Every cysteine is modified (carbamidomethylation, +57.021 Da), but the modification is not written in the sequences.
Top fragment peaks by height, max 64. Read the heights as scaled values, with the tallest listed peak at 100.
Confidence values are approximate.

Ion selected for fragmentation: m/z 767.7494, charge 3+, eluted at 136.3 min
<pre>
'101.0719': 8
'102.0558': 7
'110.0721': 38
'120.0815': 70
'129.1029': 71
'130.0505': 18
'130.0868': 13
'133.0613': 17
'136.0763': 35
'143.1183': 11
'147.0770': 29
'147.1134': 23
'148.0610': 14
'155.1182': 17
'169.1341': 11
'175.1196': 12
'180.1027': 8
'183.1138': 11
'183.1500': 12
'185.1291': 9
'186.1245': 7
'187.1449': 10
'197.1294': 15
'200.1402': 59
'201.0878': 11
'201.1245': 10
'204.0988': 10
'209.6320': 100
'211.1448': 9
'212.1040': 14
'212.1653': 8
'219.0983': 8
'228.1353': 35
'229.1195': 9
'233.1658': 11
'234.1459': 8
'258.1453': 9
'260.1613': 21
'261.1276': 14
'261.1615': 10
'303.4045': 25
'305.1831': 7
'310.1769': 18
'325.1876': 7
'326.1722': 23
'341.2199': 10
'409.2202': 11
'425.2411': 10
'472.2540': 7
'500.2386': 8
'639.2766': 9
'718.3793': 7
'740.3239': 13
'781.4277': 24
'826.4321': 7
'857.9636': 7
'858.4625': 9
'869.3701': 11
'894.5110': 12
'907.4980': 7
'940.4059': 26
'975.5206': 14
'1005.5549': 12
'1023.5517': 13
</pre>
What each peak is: 102.06 E immonium | 120.08 F immonium | 129.10 y1-H2O | 130.09 y1-NH3 | 147.11 y1 | 200.14 a2 | 228.14 b2 | 234.15 y2 | 258.15 y5-H2O++ | 305.18 y3 | 341.22 b3 | 857.96 y16++ | 858.46 y16++ isotope | 907.50 y17++ | 975.52 y9
Candidate: NILM(ox)VANEVGRLPPTFLDASK (90%)
Modified residues: oxidation on M4 | Chemical formula: C102H169N27O31S | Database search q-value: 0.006 | Protein's organism: Drosophila melanogaster

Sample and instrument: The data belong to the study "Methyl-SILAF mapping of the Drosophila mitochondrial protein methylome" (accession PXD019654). Sample: Drosophila melanogaster. Proteins were cut into peptides with trypsin. MS/MS fragmentation: HCD.